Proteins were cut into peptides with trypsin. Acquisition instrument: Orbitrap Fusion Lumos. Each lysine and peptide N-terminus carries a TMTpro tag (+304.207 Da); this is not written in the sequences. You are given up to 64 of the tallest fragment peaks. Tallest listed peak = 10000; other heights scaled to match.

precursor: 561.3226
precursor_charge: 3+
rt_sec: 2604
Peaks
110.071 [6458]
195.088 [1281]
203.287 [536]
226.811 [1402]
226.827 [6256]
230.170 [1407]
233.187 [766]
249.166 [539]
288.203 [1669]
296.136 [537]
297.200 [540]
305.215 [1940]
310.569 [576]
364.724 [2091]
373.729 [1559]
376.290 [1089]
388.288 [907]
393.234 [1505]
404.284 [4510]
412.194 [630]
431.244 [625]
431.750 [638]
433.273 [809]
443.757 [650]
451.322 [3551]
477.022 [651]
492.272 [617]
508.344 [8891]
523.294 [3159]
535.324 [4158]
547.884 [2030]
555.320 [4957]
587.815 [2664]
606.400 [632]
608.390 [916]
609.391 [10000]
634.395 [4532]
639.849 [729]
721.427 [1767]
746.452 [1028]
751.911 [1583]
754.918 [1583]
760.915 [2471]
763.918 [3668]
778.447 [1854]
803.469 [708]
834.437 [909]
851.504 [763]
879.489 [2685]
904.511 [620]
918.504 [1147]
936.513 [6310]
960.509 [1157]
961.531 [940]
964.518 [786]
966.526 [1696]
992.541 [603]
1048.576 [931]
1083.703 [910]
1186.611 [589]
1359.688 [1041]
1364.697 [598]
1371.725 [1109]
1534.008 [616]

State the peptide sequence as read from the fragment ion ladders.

The precursor's neutral mass is 1680.946 Da, given m/z 561.3226 and charge 3+.

Series: y; read from: C-terminus; start: water plus a proton (19.018):
y1 451.322: +432.304 = K(+304.21)
y2 508.344: +57.022 = G
y3 609.391: +101.047 = T
y4 746.452: +137.061 = H
y5 803.469: +57.017 = G
y6 904.511: +101.042 = T
y7 961.531: +57.020 = G
y8 1048.576: +87.045 = S
From the final y ion to the full peptide (MH+): 633.38 = a stretch of undetermined residues

b series, N-terminal residue first, counted from a proton (1.007):
b1 404.284: +403.277 = V with the terminal +304.21
b2 535.324: +131.040 = M
b3 634.395: +99.071 = V
b4 721.427: +87.032 = S
b5 778.447: +57.020 = G
b6 879.489: +101.042 = T
b7 936.513: +57.024 = G

The spectrum matches VMVSGTGHTGK, whose calculated mass is 1680.948 Da.

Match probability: 99%
Peak annotations:
mz,ion
451.322,y1
508.344,y2
609.391,y3
746.452,y4
373.729,y4^2
803.469,y5
904.511,y6
961.531,y7
1048.576,y8
639.849,y10^2
404.284,b1
535.324,b2
634.395,b3
721.427,b4
778.447,b5
879.489,b6
936.513,b7
587.815,b9^2
364.724,y4-18^2
393.234,y5-18^2
443.757,y6-18^2
918.504,b7-18
376.290,a1
606.400,a3
851.504,a6
555.320,prec-18^3
195.088,int. GH
296.136,int. TGH
110.071,Imm-H
305.215,cleaved tag